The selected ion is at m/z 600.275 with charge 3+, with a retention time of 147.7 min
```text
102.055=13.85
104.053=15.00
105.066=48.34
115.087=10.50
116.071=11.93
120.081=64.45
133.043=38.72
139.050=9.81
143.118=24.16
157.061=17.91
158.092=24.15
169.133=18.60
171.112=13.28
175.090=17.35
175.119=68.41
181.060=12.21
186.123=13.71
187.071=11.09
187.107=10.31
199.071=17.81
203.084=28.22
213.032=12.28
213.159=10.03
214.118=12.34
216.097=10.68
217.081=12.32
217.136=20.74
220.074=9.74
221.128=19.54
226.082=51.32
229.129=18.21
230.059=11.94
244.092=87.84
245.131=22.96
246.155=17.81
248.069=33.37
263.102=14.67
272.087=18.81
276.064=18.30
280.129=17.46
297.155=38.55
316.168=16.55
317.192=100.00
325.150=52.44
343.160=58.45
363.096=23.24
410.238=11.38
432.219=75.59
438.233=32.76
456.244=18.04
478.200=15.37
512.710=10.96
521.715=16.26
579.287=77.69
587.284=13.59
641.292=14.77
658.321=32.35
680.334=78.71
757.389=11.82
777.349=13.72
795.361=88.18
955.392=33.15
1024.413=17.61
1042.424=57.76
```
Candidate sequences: {"ENVLMAVSC[Carbamidomethyl]DTFDAAR": "secure"}
Chemical formula: C74H119N21O27S2 | Calculated mass: 1797.8026 Da | Intensity explained: 86% | Bond coverage: 14 of 15 | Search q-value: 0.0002 | Source protein: Major sperm protein (Bm5393, A0A0J9XQ06) | Protein positions: 67-82 | Taxon: Brugia malayi | Precursor neutral mass: 1797.803 Da | Order not fixed by the main ion series: E1-N2
Assigned peaks: 102.055 a1, 104.053 immonium M, 120.081 immonium F, 133.043 immonium C(cam), 143.118 int AV-CO, 158.092 y1-NH3, 171.112 int AV, 175.090 int MA-CO, 175.119 y1, 186.123 int NV-CO, 187.071 int DA, 187.107 int VS, 199.071 int DT-H2O, 203.084 int MA, 213.159 int VL, 214.118 int NV, 216.097 a2, 217.081 int DT, 217.136 int LM-CO, 220.074 int SC[Carbamidomethyl]-CO, 226.082 b2-H2O, 229.129 y2-NH3, 230.059 int SC[Carbamidomethyl]-H2O, 244.092 b2, 245.131 int LM, 246.155 y2, 248.069 int SC[Carbamidomethyl], 263.102 int FD, 276.064 int C[Carbamidomethyl]D, 316.168 int LMA, 317.192 y3, 325.150 b3-H2O, 343.160 b3, 363.096 int SC[Carbamidomethyl]D, 432.219 y4, 438.233 b4-H2O, 456.244 b4, 478.200 y8++, 512.710 y9-H2O++, 521.715 y9++, 579.287 y5, 587.284 b5, 641.292 b6-NH3, 658.321 b6, 680.334 y6, 757.389 b7, 777.349 y7-H2O, 795.361 y7, 955.392 y8, 1024.413 y9-H2O, 1042.424 y9

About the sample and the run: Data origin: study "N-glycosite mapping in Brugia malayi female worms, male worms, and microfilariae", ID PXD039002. Sample origin: Brugia malayi. Conditions of this sample: material: whole worms; time: adult male; treatment: PNGase F deglycosylation in 18O water; extract: total tryptic peptides (no enrichment). Peptides were produced with trypsin as the protease. For these measurements the instrument was Q Exactive.